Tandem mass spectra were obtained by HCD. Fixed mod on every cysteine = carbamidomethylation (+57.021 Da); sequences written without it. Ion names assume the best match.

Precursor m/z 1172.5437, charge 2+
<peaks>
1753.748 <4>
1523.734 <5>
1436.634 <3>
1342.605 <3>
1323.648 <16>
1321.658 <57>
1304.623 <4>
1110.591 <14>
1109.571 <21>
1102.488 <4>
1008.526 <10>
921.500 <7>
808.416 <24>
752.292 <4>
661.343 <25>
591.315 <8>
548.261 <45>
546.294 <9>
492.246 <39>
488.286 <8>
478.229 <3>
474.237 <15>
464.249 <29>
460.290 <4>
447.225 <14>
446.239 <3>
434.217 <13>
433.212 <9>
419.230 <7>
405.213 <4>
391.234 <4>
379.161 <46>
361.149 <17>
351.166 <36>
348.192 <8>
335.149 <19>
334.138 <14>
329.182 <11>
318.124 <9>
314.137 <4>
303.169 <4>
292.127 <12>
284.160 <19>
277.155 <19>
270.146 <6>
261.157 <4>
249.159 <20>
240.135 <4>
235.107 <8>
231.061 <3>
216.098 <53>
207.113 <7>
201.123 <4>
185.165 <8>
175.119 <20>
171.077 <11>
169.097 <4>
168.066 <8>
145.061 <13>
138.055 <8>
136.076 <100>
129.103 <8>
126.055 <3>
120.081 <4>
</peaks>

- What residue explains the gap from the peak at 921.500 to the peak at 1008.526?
  The step is 87.026; serine (S) has residue mass 87.032 and matches it.

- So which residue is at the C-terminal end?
  R, arginine.

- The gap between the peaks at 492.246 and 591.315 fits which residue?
  For a gap of 99.069, the match is valine (V), with residue mass 99.068.

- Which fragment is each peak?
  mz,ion
120.081,immonium F
136.076,immonium Y
145.061,b2
175.119,y1
201.123,internal SL
207.113,internal AY-CO
216.098,b3
231.061,internal DD
235.107,internal AY
249.159,internal YL-CO
277.155,internal YL
292.127,internal GAY
314.137,internal PDT
318.124,y2-NH3
335.149,y2
348.192,internal AYL
351.166,a4
361.149,b4-H2O
379.161,b4
405.213,internal GAYL
434.217,y3
464.249,a5
474.237,b5-H2O
488.286,internal LFIN
492.246,b5
548.261,y4
591.315,b6
661.343,y5
808.416,y6
921.500,y7
1008.526,y8
1109.571,y9
1304.623,y11-NH3
1321.658,y11
1523.734,y13
1753.748,y15

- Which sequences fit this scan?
  - SGAYLVDDSDPDTSLFINVCR (99%)

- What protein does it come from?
  Cation-independent mannose-6-phosphate receptor (IGF2R, P11717), residues 193 to 213.

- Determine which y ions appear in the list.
  y1, y2, y3, y4, y5, y6, y7, y8, y9, y11, y13 and y15.

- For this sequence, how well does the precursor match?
  The expected m/z is 1172.5417, making the error +1.7 ppm.